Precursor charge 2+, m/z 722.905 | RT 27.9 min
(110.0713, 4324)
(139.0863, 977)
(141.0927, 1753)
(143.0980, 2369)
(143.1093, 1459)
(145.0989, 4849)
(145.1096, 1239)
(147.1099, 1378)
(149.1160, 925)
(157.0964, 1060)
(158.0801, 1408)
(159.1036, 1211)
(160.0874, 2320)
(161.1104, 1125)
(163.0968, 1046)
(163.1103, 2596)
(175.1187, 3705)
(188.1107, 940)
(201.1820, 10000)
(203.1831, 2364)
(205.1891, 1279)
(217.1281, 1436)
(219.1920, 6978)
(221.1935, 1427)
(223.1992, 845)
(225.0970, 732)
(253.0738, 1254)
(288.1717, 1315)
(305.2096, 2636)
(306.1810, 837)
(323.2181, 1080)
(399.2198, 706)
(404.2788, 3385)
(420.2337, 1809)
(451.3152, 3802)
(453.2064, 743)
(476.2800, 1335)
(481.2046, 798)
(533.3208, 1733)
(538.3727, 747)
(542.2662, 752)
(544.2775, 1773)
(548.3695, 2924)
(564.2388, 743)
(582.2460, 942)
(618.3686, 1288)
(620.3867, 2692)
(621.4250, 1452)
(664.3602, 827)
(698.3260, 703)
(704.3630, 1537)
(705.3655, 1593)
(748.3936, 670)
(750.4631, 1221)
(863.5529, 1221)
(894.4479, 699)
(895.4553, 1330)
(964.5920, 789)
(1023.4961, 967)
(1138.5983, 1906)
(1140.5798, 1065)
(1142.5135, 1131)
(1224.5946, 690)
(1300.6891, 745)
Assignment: VEDHTLEGLK[+304.2054] (0.85)
Mods: an iTRAQ 8-plex tag on K10
Calculated monoisotopic mass: 1443.7876 Da
Cleavages seen: 5 of 9
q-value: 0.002
Neutral mass: 1443.795 Da
Residues the ladder does not order: V1-H4, G8-L9
Annotated peaks: y1 at 451.3152, y3 at 621.4250, y4 at 750.4631, y5 at 863.5529, y6 at 964.5920, b4 at 481.2046, b5 at 582.2460, y9-H2O++ at 664.3602, b5-H2O at 564.2388, a4 at 453.2064, immonium H at 110.0713, whole tag at 305.2096

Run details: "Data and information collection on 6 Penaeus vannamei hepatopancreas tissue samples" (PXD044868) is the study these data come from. Sample from Penaeus vannamei. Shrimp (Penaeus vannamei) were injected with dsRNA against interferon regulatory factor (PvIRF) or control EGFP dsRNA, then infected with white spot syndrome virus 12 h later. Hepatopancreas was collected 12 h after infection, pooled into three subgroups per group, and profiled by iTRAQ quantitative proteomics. Conditions of this sample: material: hepatopancreas; treatment: white spot syndrome virus infection; time: 12 h post infection. Cleaved with trypsin. The peptides were measured on Q Exactive HF.